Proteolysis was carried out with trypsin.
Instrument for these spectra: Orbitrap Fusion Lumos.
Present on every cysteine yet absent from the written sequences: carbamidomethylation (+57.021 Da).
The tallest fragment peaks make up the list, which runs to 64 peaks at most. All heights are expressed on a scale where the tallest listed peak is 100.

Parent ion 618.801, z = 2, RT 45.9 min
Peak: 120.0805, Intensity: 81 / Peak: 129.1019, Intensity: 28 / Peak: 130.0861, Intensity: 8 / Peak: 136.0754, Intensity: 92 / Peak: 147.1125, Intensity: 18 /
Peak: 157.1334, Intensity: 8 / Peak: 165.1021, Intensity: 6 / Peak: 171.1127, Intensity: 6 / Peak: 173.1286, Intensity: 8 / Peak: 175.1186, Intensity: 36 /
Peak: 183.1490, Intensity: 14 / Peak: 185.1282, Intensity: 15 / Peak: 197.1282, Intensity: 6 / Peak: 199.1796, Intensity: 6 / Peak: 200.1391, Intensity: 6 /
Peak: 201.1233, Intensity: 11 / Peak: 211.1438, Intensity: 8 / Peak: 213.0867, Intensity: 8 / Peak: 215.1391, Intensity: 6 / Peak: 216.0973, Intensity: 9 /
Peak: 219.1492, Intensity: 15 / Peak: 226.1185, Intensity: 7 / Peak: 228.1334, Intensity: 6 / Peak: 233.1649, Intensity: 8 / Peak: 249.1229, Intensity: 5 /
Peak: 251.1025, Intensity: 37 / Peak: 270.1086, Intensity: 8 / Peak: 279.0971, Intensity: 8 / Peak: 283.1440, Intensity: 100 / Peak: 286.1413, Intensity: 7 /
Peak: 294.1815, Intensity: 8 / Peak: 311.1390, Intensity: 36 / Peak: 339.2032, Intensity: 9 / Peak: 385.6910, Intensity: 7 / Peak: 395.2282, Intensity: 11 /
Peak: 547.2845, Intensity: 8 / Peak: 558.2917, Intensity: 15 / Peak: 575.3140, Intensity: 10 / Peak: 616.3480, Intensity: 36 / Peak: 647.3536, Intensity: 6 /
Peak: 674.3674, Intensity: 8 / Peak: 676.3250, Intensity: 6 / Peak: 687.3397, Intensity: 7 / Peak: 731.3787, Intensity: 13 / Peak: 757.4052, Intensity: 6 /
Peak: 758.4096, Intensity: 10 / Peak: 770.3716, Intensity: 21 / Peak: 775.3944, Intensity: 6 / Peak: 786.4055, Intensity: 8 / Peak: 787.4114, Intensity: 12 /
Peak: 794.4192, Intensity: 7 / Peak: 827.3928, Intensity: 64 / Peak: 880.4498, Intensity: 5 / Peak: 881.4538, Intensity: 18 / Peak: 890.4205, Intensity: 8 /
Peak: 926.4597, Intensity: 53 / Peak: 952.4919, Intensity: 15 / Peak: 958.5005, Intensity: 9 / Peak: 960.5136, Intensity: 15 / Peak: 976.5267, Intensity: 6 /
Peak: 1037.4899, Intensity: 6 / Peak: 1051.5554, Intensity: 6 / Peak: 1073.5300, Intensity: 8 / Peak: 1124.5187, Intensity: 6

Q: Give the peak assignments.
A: {"F immonium": 120.08, "y1-H2O": 129.10, "y1-NH3": 130.09, "Y immonium": 136.08, "y1": 147.11, "internal-PD": 213.09, "internal-TF": 249.12, "internal-DY-CO": 251.10, "internal-GPD": 270.11, "internal-DY": 279.10, "a2": 283.14, "y2": 294.18, "b2": 311.14, "y6²⁺": 385.69, "y3": 395.23, "y4": 558.29, "y6": 770.37, "y7": 827.39, "y8": 926.46, "y9": 1073.53}

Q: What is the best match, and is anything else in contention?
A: YFVGPDYTFK
Certainty: 0.99

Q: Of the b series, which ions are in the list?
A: b2.

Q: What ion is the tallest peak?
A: m/z 283.1440 is assigned as a2, that is, the first 2 residues (YF), charge 1+, minus CO.

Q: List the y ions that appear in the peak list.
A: y1, y2, y3, y4, y6, y7, y8 and y9.

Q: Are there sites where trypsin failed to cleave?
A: Zero.